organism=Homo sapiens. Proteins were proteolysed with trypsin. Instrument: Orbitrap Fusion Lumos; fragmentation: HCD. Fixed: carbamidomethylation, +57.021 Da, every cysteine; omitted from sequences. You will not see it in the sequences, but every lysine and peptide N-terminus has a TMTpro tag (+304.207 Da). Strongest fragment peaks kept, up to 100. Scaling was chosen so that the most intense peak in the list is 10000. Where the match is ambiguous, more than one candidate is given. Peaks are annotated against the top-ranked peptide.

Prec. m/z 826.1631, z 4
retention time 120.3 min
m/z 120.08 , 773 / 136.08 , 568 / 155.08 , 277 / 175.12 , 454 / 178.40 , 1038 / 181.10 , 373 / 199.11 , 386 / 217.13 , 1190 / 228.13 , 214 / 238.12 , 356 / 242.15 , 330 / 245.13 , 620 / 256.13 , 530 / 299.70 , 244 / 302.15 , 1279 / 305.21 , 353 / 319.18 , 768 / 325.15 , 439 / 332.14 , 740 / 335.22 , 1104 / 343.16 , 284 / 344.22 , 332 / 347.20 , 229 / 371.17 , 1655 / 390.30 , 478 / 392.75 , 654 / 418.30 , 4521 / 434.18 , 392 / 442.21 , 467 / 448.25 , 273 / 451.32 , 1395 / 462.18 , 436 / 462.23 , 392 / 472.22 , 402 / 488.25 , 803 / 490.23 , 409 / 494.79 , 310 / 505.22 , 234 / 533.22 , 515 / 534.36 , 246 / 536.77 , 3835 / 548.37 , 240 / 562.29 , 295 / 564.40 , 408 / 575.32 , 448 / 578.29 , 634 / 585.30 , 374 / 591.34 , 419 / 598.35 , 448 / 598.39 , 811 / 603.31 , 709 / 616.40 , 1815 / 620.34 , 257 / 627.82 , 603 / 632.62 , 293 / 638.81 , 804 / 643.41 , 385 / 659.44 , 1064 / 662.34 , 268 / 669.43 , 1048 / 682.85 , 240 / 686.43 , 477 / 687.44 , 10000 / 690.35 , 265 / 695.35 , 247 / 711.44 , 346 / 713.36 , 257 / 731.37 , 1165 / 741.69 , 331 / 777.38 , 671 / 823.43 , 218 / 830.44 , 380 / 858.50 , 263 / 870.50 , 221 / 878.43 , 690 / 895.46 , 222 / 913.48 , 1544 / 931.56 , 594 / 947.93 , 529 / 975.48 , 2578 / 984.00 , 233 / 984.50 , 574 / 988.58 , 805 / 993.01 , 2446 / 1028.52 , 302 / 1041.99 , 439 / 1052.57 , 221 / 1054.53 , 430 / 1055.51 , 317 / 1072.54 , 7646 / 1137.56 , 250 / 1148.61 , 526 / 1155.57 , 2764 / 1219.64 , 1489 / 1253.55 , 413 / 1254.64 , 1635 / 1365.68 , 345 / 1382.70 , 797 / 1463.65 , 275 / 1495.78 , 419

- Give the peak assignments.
  687.44 b4, 1072.54 y10, 418.30 b1, 536.77 y10(2+), 1155.57 y11-H3PO4, 975.48 y9, 993.01 y19-H3PO4(2+), 616.40 b3, 1254.64 y12-H3PO4, 1219.64 b9, 302.15 int(PFG), 217.13 int(PF-CO), 659.44 a4, 669.43 b4-H2O, 598.39 b3-H2O, 988.58 b7, 488.25 y9(2+), 1382.70 y13-H3PO4, 120.08 imm. F, 603.31 int(PGTSFL), 878.43 y8, 777.38 y7, 578.29 y11-H3PO4(2+), 245.13 int(PF), 627.82 y12-H3PO4(2+), 931.56 b6, 256.13 int(PGT), 1148.61 b8, 533.22 int(PFGCA), 390.30 a1, 175.12 y1, 1041.99 y19(2+), 462.18 int(PFGC), 1054.53 y10-H2O, 1495.78 y14-H3PO4, 1253.55 y11, 490.23 int(PGTSF), 199.11 int(PT), 181.10 int(PT-H2O), 238.12 int(PGT-H2O), 305.21 cleaved tag, 242.15 int(LQ), 1055.51 y10-NH3, 1028.52 y20-H3PO4(2+), 562.29 y5, 343.16 int(PGTS), 155.08 int(PG), 1463.65 y13-NH3, 448.25 y4, 690.35 y6, 347.20 y3, 228.13 int(QV)

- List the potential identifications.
  #1 LPTAPFGCAPGTSFLQVT[Phospho]PPTSQNTTAR: 0.99

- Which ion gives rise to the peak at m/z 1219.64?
  The peak at m/z 1219.64 is the ion b9, which here means the first 9 residues (LPTAPFGCA), charge 1+.

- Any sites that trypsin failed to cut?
  No missed sites.

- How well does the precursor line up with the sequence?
  Error +1.8 ppm vs. calculated m/z 826.1616.

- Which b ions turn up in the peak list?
  b1, b3, b4, b6, b7, b8 and b9.